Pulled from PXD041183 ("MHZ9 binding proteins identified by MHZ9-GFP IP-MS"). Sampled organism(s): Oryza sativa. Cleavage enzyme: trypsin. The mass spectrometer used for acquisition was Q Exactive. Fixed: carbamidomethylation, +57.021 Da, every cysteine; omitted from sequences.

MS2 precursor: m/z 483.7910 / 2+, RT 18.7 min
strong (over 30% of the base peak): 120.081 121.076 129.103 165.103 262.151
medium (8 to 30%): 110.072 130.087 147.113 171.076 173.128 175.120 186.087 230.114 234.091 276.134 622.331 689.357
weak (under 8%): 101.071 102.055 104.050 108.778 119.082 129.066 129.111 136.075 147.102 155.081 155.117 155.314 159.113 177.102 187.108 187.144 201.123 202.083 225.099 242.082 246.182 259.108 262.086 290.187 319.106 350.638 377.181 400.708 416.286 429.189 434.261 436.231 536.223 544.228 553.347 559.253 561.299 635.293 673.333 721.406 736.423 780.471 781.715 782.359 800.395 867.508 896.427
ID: VSNLHAVVK
Match confidence: confident, 99%
Next best: none
Monoisotopic mass: 965.5658 Da | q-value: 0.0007 | Observed mass: 965.567 Da | Residues the ladder does not order: N3-L4
What each peak is: 147.113 [y1]; 246.182 [y2]; 416.286 [y4]; 553.347 [y5]; 780.471 [y7]; 867.508 [y8]; 434.261 [y8^2]; 187.108 [b2]; 622.331 [b6]; 721.406 [b7]; 129.103 [y1-H2O]; 130.087 [y1-NH3]; 159.113 [a2]; 110.072 [imm(H)]